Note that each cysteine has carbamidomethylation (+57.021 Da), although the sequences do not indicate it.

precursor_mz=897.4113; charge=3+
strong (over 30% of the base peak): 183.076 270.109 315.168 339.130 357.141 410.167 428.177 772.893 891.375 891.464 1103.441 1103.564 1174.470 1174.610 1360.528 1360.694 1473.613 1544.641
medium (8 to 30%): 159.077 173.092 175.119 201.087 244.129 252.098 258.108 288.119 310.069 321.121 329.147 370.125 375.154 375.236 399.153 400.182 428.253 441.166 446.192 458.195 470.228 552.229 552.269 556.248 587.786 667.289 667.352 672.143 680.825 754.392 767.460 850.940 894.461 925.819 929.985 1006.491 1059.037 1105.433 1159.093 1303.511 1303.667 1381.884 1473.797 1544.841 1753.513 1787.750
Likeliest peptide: [+42.0106]-TGSSAQEEASGVALGEAPDHSYESLR
Confidence: highly likely, 90%
PTMs: acetylation on the N-terminus
Molecular formula: C111H172N32O46
Theoretical neutral mass: 2689.2103 Da
Matched intensity: 33%
Bonds covered: 11 of 25
From protein: Delta(3,5)-Delta(2,4)-dienoyl-CoA isomerase, mitochondrial (ECH1, Q13011)
Location: 34-59
Species: Homo sapiens
Measured neutral mass: 2689.212 Da
Order not shown by the fragments: T1-G2, Q6-L14, G15-E16, P18-H20, Y22-E23, S24-L25
Fragment ions: {"a2": 173.092, "y1": 175.119, "b2-H2O": 183.076, "b2": 201.087, "y4-NH3 2+": 244.129, "int GEA": 258.108, "b3-H2O": 270.109, "b3": 288.119, "int ASGV": 315.168, "int AQE": 329.147, "b4-H2O": 357.141, "b4": 375.154, "y3": 375.236, "b5-H2O": 428.177, "b5": 446.192, "y9 2+": 552.269, "b6-H2O": 556.248, "y10 2+": 587.786, "y5": 667.352, "y12 2+": 680.825, "y6": 754.392}

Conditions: The sample is from Homo sapiens. The sample: clinical group: histologically normal; time: adult; material: adrenal gland; extract: SDS-PAGE gel protein fractionation; method: gel fractionation, LTQ Orbitrap Elite; fraction: 18. The experiment used HCD for fragmentation.